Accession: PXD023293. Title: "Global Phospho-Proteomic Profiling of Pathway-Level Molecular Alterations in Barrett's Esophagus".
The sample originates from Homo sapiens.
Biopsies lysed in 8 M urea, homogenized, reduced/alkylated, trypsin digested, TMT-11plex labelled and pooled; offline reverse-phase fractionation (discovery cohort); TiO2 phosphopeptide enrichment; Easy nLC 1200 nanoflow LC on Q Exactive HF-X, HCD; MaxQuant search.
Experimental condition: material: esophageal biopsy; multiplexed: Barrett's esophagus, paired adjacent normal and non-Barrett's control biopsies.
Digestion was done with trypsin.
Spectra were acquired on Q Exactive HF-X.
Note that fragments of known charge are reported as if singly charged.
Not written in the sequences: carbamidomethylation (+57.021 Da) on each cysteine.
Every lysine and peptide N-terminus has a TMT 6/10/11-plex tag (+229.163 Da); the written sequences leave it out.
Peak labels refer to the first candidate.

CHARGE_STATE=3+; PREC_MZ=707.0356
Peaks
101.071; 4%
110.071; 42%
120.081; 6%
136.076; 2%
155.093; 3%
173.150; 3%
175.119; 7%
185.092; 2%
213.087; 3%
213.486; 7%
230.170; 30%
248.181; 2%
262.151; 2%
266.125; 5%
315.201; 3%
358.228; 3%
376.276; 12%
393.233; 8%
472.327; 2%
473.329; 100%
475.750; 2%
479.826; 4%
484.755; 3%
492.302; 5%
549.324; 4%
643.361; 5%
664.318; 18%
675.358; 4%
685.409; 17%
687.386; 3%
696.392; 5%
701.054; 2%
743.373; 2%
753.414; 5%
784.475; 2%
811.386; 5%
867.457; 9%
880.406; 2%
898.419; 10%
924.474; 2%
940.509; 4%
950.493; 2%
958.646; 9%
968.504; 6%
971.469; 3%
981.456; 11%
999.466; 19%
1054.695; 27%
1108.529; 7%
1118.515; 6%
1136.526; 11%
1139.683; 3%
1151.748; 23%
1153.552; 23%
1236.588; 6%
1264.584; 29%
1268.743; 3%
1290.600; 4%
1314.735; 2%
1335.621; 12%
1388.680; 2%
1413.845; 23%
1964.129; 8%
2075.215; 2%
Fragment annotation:
376.276  y1
473.329  y2
685.409  y4
784.475  y5
664.318  b4
811.386  b5
898.419  b6
999.466  b7
1136.526  b8
1264.584  b9
1335.621  b10
880.406  b6-H2O
981.456  b7-H2O
1118.515  b8-H2O
971.469  a7
1108.529  a8
1236.588  a9
185.092  internal-PD-CO
213.087  internal-PD
266.125  internal-HQ
101.071  imm. Q
110.071  imm. H
120.081  imm. F
230.170  tag ion
Candidate peptides:
- STMDFSTHQAVPDPK, near certain
Chemical formula: C87[13C]8H149N21[15N]2O29S; Precursor error: +1.3 ppm; Explained intensity: 60%; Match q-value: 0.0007; Source protein: Transforming acidic coiled-coil-containing protein 2 (TACC2, O95359); Residues: 1206-1220; Taxon: Homo sapiens; Measured neutral mass: 2118.085 Da; Order not shown by the fragments: S1-D4, P12-D13